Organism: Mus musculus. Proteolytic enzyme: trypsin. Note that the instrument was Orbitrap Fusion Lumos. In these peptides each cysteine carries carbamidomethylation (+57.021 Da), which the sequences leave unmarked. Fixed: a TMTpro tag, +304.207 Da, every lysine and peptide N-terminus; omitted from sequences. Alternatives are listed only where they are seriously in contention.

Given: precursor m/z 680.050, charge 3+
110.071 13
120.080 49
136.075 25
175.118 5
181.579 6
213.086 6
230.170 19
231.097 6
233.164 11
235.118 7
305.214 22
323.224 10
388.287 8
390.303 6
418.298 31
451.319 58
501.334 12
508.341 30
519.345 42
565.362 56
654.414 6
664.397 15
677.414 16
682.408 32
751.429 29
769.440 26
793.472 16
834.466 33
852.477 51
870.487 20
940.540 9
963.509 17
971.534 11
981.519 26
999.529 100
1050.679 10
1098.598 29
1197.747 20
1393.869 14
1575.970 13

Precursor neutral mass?
A neutral mass of 2037.128 Da follows from (m/z − 1.00728) × 3.

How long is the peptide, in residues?
13 residues.

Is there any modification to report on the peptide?
No reportable modification.

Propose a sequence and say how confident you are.
- LTYSTEVFLDGGK | almost certain

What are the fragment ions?
* 120.08 = imm(F)
* 136.08 = imm(Y)
* 213.09 = int(TE-H2O)
* 231.10 = int(TE)
* 305.21 = whole tag
* 390.30 = a1
* 418.30 = b1
* 451.32 = y1
* 501.33 = b2-H2O
* 508.34 = y2
* 519.35 = b2
* 565.36 = y3
* 654.41 = a3
* 664.40 = b3-H2O
* 682.41 = b3
* 751.43 = b4-H2O
* 769.44 = b4
* 793.47 = y5
* 852.48 = b5-H2O
* 870.49 = b5
* 940.54 = y6
* 971.53 = a6
* 981.52 = b6-H2O
* 999.53 = b6
* 1098.60 = b7

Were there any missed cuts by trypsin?
Count: 0.

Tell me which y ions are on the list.
y1, y2, y3, y5 and y6.

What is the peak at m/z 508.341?
m/z 508.341 is identified as y2, representing the last 2 residues (GK), charge 1+.